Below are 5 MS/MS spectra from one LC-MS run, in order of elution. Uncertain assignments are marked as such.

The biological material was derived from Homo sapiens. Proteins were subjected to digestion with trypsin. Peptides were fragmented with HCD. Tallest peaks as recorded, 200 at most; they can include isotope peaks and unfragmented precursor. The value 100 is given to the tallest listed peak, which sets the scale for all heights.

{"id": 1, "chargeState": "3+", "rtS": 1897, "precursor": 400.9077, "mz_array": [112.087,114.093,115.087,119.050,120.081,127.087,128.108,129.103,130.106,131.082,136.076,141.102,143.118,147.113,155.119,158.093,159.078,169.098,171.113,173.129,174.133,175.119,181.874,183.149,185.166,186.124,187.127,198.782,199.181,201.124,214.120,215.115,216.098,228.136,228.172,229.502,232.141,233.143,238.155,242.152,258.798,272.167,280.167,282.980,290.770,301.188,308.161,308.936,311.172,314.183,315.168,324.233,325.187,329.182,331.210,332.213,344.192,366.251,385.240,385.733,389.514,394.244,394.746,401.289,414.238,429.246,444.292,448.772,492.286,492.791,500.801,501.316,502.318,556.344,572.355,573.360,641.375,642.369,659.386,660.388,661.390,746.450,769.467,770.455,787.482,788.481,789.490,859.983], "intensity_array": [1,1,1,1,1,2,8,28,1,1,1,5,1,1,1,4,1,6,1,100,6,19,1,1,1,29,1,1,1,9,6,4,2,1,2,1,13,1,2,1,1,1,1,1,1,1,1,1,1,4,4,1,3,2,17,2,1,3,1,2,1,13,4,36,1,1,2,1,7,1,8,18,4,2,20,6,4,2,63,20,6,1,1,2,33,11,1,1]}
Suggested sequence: SINVKSAGLVGR (very high)
PTMs: none; Precursor mass error: +2.2 ppm; Bond coverage: 10 of 11
Identified fragments:
173.13  a2
659.39  y7
787.48  y8
186.12  int(NV-CO)
572.36  y6
660.39  y7 isotope
175.12  y1
501.32  y5
331.21  y3
232.14  y2
394.24  y8(2+)
788.48  y8 isotope
201.12  b2
500.80  y10(2+)
492.29  y10-NH3(2+)
573.36  y6 isotope
174.13  a2 isotope
661.39  y7 2nd isotope
214.12  int(NV)
215.12  y2-NH3
394.75  y8(2+) isotope
641.38  y7-H2O
502.32  y5 isotope
158.09  y1-NH3
315.17  b3
314.18  y3-NH3
332.21  y3 isotope
385.73  y8-NH3(2+)
770.46  y8-NH3
444.29  y4
228.17  int(VK)
216.10  int(SAG)
329.18  int(SAGL)
414.24  b4
492.79  y10-NH3(2+) isotope
769.47  y8-H2O
789.49  y8 2nd isotope
228.14  int(IN)
429.25  int(NVKS)
233.14  y2 isotope
143.12  int(GL-CO)
385.24  y8-H2O(2+)
187.13  int(NV-CO) isotope
344.19  int(KSAG)
242.15  int(AGL)
112.09  imm. R-NH3
159.08  int(SA)
171.11  int(GL)
131.08  int(SA-CO)

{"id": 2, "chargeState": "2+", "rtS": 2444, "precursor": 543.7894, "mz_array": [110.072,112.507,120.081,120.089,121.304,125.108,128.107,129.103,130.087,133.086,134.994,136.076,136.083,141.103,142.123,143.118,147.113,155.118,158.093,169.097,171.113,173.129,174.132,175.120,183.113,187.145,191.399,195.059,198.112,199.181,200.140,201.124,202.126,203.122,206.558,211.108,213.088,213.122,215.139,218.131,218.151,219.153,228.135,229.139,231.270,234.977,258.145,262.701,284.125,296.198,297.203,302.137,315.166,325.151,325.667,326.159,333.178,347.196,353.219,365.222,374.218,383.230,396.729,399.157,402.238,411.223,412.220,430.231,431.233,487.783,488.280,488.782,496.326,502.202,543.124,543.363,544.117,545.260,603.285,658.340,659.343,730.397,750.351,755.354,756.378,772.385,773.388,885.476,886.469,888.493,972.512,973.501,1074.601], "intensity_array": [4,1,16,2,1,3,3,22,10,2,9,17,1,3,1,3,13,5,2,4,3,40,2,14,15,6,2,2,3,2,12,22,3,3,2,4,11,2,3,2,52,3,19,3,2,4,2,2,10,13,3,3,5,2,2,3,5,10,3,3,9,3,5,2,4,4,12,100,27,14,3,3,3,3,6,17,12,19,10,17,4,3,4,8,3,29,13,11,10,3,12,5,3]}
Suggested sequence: LSLNIDPDAK via the M+1 peak (high)
PTMs: none; Bond coverage: 8 of 9
Identified fragments:
430.23  y4
218.15  y2
173.13  a2
772.39  y7
431.23  y4 isotope
129.10  y1-H2O
201.12  b2
228.14  int(LN)
658.34  y6
183.11  b2-H2O
147.11  y1
773.39  y7 isotope
296.20  b3-H2O
972.51  y9
412.22  y4-H2O
200.14  y2-H2O
213.09  int(DP)
885.48  y8
284.13  int(PDA)
130.09  y1-NH3
755.35  y7-NH3
333.18  y3
315.17  y3-H2O
659.34  y6 isotope
411.22  b4-NH3
219.15  y2 isotope
297.20  b3-H2O isotope
202.13  b2 isotope
229.14  int(LN) isotope
174.13  a2 isotope

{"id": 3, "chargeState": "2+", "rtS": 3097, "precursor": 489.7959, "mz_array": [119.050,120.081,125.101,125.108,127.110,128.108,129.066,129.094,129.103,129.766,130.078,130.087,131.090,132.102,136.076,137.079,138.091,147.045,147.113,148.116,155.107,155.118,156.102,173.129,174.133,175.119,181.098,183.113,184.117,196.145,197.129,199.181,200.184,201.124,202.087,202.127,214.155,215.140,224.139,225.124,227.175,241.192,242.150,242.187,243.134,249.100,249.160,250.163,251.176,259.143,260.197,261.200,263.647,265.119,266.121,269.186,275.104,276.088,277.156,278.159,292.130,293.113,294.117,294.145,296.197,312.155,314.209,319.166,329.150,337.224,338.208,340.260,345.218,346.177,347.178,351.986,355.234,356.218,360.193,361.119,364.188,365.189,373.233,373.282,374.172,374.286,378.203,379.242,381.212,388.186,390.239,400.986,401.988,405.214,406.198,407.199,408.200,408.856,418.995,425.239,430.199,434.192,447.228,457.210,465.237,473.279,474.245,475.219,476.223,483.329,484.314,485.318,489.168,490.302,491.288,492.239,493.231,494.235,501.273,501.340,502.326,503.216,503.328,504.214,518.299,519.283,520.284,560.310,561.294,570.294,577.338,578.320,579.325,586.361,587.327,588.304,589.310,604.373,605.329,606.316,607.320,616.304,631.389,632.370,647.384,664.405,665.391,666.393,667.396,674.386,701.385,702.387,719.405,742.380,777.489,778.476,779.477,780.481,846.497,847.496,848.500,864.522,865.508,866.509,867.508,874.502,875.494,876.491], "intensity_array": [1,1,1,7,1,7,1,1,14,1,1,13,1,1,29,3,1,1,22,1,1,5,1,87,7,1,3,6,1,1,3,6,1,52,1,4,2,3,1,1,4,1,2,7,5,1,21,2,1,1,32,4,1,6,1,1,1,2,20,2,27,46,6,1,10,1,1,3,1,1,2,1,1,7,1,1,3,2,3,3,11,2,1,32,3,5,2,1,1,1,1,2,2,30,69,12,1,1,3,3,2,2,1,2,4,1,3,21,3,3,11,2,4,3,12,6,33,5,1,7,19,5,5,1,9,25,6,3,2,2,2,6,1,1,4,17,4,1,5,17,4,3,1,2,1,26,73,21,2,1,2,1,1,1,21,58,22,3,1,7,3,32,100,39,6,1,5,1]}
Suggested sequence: ISIYQ[+0.9840]IIK (very high)
PTMs: deamidation on Q5; Precursor mass error: -2.5 ppm; Bond coverage: 7 of 7
Identified fragments:
865.51  y7
173.13  a2
665.39  y5
406.20  int(IYQ[+0.9840])
778.48  y6
201.12  b2
293.11  int(YQ[+0.9840])
866.51  y7 isotope
493.23  int(SIYQ[+0.9840])
260.20  y2
373.28  y3
136.08  imm. Y
519.28  int(IYQ[+0.9840]I)
779.48  y6 isotope
147.11  y1
666.39  y5 isotope
249.16  int(IY-CO)
277.16  int(IY)
502.33  y4
588.30  b5-H2O
606.32  b5
129.10  y1-H2O
130.09  y1-NH3
407.20  int(IYQ[+0.9840]) isotope
364.19  int(SIY)
484.31  y4-H2O
296.20  b3-H2O
847.50  y7-H2O
174.13  a2 isotope
346.18  int(SIY-H2O)
242.19  y2-H2O
265.12  int(YQ[+0.9840]-CO)
867.51  y7 2nd isotope
183.11  b2-H2O
199.18  int(II-CO)
578.32  a5
520.28  int(IYQ[+0.9840]I) isotope
294.12  int(YQ[+0.9840]) isotope
374.29  y3 isotope
494.24  int(SIYQ[+0.9840]) isotope
243.13  int(Q[+0.9840]I)
503.33  y4 isotope
261.20  y2 isotope
607.32  b5 isotope
202.13  b2 isotope
227.18  int(II)
589.31  b5-H2O isotope
215.14  int(Q[+0.9840]I-CO)
780.48  y6 2nd isotope
848.50  y7-H2O isotope
137.08  imm. Y isotope
356.22  int(Q[+0.9840]II)
365.19  int(SIY) isotope
250.16  int(IY-CO) isotope
485.32  y4-H2O isotope
278.16  int(IY) isotope
667.40  y5 2nd isotope
701.39  b6-H2O
314.21  b3
266.12  int(YQ[+0.9840]-CO) isotope
719.41  b6
702.39  b6-H2O isotope
408.20  int(IYQ[+0.9840]) 2nd isotope
579.33  a5 isotope
131.09  y1-NH3 isotope
347.18  int(SIY-H2O) isotope
148.12  y1 isotope
184.12  b2-H2O isotope
200.18  int(II-CO) isotope

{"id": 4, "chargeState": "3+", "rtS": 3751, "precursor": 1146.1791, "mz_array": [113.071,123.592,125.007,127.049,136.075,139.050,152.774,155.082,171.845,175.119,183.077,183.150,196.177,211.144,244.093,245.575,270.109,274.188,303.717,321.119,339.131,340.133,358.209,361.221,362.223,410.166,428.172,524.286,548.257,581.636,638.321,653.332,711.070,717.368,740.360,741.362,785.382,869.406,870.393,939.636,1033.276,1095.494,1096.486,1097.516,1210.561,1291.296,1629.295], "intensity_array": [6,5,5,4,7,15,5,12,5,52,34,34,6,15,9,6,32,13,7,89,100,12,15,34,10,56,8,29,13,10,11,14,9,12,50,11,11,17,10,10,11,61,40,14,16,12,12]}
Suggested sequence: QASSAPLFMLDLYNAMTN[+0.9840]EENPEESEYSVR (very low); or QASSAPLFMLDLYNAMTNEEN[+0.9840]PEESEYSVR (very low); or QASSAPLFMLDLYN[+0.9840]AMTNEENPEESEYSVR (very low); or Q[+0.9840]ASSAPLFMLDLYNAMTNEENPEESEYSVR (very low)
Same sequence; the site is what is uncertain.
Identified fragments, assuming the first:
1095.49  y9
175.12  y1
740.36  y6
183.15  int(PL-CO)
183.08  b2-NH3
361.22  y3
270.11  b3-NH3
524.29  y4
869.41  y7
211.14  int(PL)
653.33  y5
548.26  y9(2+)
274.19  y2
717.37  int(PLFMLD)
785.38  b8-NH3
741.36  y6 isotope
638.32  b7-NH3
362.22  y3 isotope
244.09  int(EN)
136.08  imm. Y

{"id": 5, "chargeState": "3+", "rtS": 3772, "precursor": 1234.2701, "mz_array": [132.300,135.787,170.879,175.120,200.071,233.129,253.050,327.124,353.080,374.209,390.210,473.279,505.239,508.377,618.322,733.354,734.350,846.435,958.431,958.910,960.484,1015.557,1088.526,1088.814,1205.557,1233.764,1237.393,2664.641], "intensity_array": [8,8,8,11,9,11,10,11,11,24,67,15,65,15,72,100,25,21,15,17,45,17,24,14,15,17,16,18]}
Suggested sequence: TLPYLVSNVIELLDVDPNDQEEDGANIDLDSQR via the M+1 peak (high)
PTMs: none; Bond coverage: 9 of 32
Identified fragments:
733.35  y6
618.32  y5
390.21  y3
505.24  y4
960.48  y8
1088.53  y10
374.21  int(LPY)
846.44  y7
473.28  int(PYLV)
958.43  y17(2+)
175.12  y1